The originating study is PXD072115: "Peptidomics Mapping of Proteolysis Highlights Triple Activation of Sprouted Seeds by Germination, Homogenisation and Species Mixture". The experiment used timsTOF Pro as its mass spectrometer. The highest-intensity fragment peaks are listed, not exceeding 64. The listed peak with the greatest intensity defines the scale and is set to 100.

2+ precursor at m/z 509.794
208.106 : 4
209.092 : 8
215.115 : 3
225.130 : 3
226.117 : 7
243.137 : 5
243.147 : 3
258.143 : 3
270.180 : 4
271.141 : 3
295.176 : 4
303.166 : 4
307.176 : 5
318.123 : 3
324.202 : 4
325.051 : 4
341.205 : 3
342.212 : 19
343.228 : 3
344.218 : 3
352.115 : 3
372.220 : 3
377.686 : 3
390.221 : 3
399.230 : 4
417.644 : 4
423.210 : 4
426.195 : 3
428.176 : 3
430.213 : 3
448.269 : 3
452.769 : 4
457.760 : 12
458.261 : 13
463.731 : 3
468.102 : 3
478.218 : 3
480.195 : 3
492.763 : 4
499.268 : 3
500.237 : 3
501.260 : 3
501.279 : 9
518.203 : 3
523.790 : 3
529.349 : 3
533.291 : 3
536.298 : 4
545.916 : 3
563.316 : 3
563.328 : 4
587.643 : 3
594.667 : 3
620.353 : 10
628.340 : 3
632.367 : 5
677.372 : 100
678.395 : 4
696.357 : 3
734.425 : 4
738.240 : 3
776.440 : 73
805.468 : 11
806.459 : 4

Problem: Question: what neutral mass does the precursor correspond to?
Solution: From (m/z − 1.00728) × 2 we get 1017.573 Da.

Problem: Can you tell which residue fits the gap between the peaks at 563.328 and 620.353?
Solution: The match is glycine (G): gap 57.025, residue mass 57.021.

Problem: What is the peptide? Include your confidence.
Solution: NKVGGFLQR
Probability correct: 99%

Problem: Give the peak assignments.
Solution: [(225.130, "b2-H2O"), (226.117, "b2-NH3"), (243.147, "b2"), (324.202, "b3-H2O"), (342.212, "b3"), (399.230, "b4"), (452.769, "y8 2+"), (501.279, "parent-NH3 2+"), (563.328, "y4"), (620.353, "y5"), (677.372, "y6"), (776.440, "y7")]

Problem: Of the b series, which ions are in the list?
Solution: b2, b3 and b4.

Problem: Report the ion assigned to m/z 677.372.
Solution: The peak at m/z 677.372 is y6: the last 6 residues (GGFLQR), charge 1+.